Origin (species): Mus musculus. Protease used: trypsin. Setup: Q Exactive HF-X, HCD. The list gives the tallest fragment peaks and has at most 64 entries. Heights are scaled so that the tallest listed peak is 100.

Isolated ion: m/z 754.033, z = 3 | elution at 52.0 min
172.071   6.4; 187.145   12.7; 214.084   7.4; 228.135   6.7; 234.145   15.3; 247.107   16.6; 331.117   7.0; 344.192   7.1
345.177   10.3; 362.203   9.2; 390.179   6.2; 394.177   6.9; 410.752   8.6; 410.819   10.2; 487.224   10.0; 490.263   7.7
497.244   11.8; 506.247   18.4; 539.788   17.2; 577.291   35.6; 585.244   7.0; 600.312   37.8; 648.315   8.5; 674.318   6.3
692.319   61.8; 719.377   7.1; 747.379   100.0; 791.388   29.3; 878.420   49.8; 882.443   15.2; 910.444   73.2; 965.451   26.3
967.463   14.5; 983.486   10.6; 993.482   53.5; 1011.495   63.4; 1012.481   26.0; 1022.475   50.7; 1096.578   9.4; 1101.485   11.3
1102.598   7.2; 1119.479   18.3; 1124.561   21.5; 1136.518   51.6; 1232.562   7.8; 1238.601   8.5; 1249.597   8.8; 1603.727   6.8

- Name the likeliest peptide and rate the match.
  NRSELFYTLNGSSVDSQQSK (prob. 0.99)

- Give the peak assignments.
  172.071 internal NG, 228.135 internal LN, 234.145 y2, 344.192 y3-H2O, 345.177 y3-NH3, 362.203 y3, 487.224 b4, 490.263 y4, 497.244 b8-H2O²⁺, 506.247 b8²⁺, 577.291 y5, 600.312 b5, 648.315 b11²⁺, 674.318 y6-H2O, 692.319 y6, 719.377 a6, 747.379 b6, 791.388 y7, 878.420 y8, 882.443 a7, 910.444 b7, 965.451 y9, 983.486 a8, 993.482 b8-H2O, 1011.495 b8, 1022.475 y10, 1096.578 a9, 1119.479 y11-NH3, 1124.561 b9, 1136.518 y11, 1232.562 y12-NH3, 1238.601 b10, 1249.597 y12

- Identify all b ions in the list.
  b4, b5, b6, b7, b8, b9, b10 and b11.